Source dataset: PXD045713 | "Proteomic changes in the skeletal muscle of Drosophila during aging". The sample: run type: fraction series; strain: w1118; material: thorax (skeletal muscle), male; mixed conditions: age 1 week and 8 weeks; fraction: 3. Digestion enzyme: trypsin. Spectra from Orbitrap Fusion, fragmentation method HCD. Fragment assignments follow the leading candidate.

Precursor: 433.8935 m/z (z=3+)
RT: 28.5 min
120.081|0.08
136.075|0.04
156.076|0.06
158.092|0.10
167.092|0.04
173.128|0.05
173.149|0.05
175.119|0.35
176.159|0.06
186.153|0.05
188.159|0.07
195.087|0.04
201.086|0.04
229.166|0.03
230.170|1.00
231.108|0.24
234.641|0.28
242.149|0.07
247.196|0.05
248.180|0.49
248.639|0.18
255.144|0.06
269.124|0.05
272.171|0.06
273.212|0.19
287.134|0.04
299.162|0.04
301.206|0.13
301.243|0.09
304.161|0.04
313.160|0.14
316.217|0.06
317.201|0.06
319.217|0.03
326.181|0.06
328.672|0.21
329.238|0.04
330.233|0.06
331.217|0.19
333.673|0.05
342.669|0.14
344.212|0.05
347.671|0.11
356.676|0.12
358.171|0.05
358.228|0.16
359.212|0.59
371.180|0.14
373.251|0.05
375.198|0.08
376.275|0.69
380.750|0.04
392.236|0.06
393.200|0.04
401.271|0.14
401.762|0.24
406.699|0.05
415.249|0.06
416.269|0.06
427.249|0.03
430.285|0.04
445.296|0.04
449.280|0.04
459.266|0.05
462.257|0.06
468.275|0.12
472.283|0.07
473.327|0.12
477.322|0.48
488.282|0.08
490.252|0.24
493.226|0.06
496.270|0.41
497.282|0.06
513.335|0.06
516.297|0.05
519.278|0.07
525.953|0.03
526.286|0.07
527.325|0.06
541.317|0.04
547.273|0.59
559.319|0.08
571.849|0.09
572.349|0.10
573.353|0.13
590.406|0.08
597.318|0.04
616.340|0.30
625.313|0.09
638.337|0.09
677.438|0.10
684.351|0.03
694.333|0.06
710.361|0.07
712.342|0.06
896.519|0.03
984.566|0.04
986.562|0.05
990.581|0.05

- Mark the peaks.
  158.092 [y(1)-NH3]; 175.119 [y(1)]; 230.170 [tag ion]; 242.149 [internal GAL]; 287.134 [y(2)-NH3]; 304.161 [y(2)]; 331.217 [a(1)]; 342.669 [b(4)++]; 358.171 [y(3)-NH3]; 359.212 [b(1)]; 371.180 [b(5)++]; 375.198 [y(3)]; 406.699 [b(6)++]; 462.257 [a(2)]; 488.282 [y(4)]; 490.252 [b(2)]; 519.278 [a(3)]; 547.273 [b(3)]; 559.319 [y(5)]; 616.340 [y(6)]

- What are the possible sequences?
  [TMT6plex]-EMGHGALAER
Reliability: almost certain

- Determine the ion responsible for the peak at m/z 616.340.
  The peak at m/z 616.340 is y(6): the last 6 residues (GALAER), charge 1+.

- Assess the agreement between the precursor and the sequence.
  Error -1.3 ppm vs. calculated m/z 433.8941.

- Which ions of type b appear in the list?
  b1, b2, b3, b4, b5 and b6.

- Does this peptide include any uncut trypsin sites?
  Count: 0.